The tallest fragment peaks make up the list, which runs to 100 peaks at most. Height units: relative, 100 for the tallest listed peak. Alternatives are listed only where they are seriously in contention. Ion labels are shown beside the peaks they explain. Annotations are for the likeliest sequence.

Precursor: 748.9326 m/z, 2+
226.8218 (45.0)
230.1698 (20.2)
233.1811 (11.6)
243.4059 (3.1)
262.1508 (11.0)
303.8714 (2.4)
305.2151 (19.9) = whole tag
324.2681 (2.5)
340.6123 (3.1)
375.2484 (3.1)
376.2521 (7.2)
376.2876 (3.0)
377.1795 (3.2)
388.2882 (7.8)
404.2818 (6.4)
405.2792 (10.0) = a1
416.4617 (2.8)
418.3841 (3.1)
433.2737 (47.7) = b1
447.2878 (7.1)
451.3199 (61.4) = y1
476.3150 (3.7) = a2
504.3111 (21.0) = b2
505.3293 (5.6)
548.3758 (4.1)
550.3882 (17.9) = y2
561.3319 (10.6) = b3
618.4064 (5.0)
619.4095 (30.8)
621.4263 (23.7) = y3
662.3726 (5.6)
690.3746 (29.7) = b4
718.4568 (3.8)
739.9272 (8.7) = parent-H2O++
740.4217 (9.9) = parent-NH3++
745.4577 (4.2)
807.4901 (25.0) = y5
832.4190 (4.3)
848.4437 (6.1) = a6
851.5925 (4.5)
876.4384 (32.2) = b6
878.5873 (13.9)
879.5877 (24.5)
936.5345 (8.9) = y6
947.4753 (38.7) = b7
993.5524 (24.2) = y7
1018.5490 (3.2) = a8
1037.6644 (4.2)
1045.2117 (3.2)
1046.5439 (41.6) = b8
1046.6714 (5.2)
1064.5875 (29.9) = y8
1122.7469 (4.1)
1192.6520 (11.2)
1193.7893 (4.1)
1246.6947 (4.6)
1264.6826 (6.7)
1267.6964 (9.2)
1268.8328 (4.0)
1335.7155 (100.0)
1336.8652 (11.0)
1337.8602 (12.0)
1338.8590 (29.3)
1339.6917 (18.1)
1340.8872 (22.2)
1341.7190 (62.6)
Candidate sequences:
- [TMTpro]-QAGEGEAVK[TMTpro] [99%]
PTMs: a TMTpro tag on the N-terminus and a TMTpro tag on K9 | Bonds covered: 7 of 8 | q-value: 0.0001 | Measured neutral mass: 1495.851 Da

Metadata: The enzyme used for digestion was trypsin. The peptides were measured on Orbitrap Fusion Lumos.